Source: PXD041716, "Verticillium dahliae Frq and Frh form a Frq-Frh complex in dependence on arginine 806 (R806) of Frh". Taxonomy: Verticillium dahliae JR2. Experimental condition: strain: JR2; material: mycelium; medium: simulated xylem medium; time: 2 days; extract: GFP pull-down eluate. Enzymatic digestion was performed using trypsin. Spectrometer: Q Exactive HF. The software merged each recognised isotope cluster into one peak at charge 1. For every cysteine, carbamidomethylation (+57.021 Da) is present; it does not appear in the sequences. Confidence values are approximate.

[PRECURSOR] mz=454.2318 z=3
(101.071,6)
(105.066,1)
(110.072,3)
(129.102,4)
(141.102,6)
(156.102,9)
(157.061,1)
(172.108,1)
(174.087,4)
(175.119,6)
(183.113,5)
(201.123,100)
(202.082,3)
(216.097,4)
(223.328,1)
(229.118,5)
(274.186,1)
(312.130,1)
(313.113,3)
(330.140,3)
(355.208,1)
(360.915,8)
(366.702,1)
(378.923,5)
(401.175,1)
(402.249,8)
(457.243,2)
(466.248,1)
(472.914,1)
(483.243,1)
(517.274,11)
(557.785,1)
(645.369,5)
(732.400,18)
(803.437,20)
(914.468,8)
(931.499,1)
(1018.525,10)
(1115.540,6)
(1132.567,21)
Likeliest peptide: DINSQASKDQVR (firm, 99%)
Elemental formula: C54H93N19O22; Monoisotopic mass: 1359.6743 Da; Share of listed intensity explained: 82%; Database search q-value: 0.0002; Observed mass: 1359.674 Da; Stretches of unproven order: D1-I2
Explained peaks:
101.071: Imm-Q
174.087: int(NS-CO)
175.119: y1
201.123: a2
202.082: int(NS)
216.097: int(SQ)
229.118: b2
274.186: y2
312.130: int(NSQ-H2O)
330.140: int(NSQ)
366.702: y6^2+
401.175: int(NSQA)
402.249: y3
457.243: y8-H2O^2+
466.248: y8^2+
517.274: y4
557.785: y10-H2O^2+
645.369: y5
732.400: y6
803.437: y7
914.468: y8-NH3
931.499: y8
1018.525: y9
1115.540: y10-NH3
1132.567: y10